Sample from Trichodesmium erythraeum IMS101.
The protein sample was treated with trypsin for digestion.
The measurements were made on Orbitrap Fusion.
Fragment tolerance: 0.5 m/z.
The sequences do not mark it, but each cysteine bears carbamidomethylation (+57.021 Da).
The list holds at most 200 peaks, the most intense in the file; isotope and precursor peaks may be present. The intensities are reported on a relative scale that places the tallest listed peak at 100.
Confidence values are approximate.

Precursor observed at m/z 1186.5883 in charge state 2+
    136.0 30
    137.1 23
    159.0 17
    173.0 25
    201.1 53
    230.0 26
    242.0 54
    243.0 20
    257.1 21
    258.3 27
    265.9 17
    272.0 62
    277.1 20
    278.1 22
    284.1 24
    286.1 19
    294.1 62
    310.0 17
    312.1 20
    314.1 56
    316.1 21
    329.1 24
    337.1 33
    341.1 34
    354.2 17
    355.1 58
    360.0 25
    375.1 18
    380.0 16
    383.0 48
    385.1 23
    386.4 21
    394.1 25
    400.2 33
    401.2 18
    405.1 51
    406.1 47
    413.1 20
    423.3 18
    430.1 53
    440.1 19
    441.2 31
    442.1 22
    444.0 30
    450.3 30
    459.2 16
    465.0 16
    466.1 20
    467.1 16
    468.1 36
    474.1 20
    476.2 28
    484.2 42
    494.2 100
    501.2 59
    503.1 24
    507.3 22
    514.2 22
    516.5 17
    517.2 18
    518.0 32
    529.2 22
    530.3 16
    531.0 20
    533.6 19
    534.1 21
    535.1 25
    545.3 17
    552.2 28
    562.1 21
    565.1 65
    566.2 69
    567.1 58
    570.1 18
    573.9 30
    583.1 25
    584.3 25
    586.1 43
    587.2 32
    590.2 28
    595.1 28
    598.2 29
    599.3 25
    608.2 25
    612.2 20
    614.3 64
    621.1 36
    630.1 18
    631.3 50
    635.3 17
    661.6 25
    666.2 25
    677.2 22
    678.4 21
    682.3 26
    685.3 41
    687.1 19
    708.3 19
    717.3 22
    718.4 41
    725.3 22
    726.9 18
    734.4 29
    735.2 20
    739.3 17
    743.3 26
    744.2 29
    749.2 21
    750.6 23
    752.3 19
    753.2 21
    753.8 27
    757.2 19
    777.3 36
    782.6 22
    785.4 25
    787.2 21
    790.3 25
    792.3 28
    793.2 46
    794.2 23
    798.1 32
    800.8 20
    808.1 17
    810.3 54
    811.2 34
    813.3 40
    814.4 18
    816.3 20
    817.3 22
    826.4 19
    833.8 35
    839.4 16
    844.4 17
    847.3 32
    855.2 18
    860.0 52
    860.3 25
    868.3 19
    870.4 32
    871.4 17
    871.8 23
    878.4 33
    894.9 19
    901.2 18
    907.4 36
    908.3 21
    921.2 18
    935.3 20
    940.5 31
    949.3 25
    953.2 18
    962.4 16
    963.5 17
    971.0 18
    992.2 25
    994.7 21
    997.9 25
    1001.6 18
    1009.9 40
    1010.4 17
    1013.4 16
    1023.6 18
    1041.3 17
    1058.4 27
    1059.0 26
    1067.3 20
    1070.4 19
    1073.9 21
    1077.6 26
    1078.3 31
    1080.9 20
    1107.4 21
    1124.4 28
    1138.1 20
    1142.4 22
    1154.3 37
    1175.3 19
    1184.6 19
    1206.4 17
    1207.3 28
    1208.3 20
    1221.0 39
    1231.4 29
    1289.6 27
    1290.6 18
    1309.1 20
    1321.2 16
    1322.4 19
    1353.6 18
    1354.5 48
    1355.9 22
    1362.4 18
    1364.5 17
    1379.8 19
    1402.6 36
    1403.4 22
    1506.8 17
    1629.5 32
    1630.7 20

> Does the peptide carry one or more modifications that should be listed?
Yes, as follows: oxidation on M20.

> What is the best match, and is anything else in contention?
TAISLQEYLFEQAEAIAAEM[Oxidation]K
P(correct): 0.98
Close rivals: nothing close

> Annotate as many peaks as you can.
* 136.0 = Y immonium
* 173.0 = b2
* 286.1 = b3
* 294.1 = y2
* 355.1 = b4-H2O
* 423.3 = y3
* 468.1 = b5-H2O
* 494.2 = y4
* 565.1 = y5
* 614.3 = b6
* 725.3 = b7-H2O
* 743.3 = b7
* 749.2 = y7
* 878.4 = y8
* 949.3 = y9
* 1001.6 = b9-H2O
* 1077.6 = y10
* 1206.4 = y11
* 1353.6 = y12
* 1629.5 = y14

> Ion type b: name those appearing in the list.
b2, b3, b6 and b7.

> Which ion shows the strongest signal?
m/z 494.2 = y4; the last 4 residues (AEMK), charge 1+.